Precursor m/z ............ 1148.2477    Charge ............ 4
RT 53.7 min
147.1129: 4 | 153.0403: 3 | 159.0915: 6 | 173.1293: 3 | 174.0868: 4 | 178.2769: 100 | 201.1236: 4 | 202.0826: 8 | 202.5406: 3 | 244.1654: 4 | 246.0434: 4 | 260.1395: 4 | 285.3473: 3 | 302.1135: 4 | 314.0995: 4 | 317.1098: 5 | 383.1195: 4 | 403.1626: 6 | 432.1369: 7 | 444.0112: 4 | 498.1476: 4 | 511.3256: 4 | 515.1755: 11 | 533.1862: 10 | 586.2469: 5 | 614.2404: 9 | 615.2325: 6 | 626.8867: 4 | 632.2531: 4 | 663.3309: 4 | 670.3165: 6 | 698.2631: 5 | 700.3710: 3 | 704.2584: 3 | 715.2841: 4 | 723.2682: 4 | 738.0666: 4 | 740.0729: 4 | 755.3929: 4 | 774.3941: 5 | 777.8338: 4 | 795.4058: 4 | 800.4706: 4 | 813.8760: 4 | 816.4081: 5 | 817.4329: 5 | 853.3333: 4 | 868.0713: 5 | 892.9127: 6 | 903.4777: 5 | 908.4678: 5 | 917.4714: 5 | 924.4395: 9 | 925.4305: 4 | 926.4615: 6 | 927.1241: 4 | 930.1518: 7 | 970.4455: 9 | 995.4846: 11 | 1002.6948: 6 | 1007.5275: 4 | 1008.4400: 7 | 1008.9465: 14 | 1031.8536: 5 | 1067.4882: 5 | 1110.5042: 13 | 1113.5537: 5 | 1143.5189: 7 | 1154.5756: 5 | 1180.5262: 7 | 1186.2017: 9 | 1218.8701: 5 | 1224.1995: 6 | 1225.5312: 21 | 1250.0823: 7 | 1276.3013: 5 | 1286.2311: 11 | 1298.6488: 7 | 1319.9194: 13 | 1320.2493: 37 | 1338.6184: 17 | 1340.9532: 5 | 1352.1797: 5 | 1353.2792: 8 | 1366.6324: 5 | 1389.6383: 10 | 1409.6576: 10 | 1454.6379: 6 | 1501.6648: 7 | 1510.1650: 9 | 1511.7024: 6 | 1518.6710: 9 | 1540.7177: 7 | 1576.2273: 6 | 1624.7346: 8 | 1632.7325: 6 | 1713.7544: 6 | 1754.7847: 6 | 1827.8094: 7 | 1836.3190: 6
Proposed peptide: NSDDTVTWDEYN(deam)IQMYDRVIDFDENTALDDAEEESFRK
Estimated probability: 0.75
Close rivals: NSDDTVTWDEYNIQMYDRVIDFDEN(deam)TALDDAEEESFRK, probability 0.10
Source protein: Reticulocalbin-2 (RCN2, Q14257)
Protein's organism: Homo sapiens
Annotation for the leading candidate:
y_32 3+: 1320.2493
y_10: 1225.5312
y_11: 1338.6184
y_17 2+ iso1: 1008.9465
y_9: 1110.5042
b_5-H2O: 515.1755
y_8: 995.4846
y_12: 1409.6576
b_5: 533.1862
b_6-H2O: 614.2404
y_7: 924.4395
y_25-NH3 2+: 1510.1650
y_29 3+: 1186.2017
y_25 2+: 1518.6710
y_14: 1624.7346
y_33 3+: 1353.2792
b_2: 202.0826
b_4: 432.1369
y_17 2+: 1008.4400
y_30-NH3 2+: 1827.8094
y_21 2+: 1250.0823
y_24 2+: 1454.6379
y_27 2+: 1632.7325
Imm-W: 159.0915
int TWD: 403.1626
b_6-NH3: 615.2325
y_30 2+: 1836.3190
b_3: 317.1098
y_6: 795.4058
y_1: 147.1129
b_6: 632.2531
b_7-H2O: 715.2841
a_2: 174.0868

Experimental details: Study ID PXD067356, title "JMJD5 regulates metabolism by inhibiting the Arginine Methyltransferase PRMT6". Organisms in this study: Homo sapiens and Mus musculus. Experimental condition: genotype: JMJD5 catalytically dead mutant. Digested with trypsin. Which instrument and fragmentation? Orbitrap Fusion Lumos and HCD.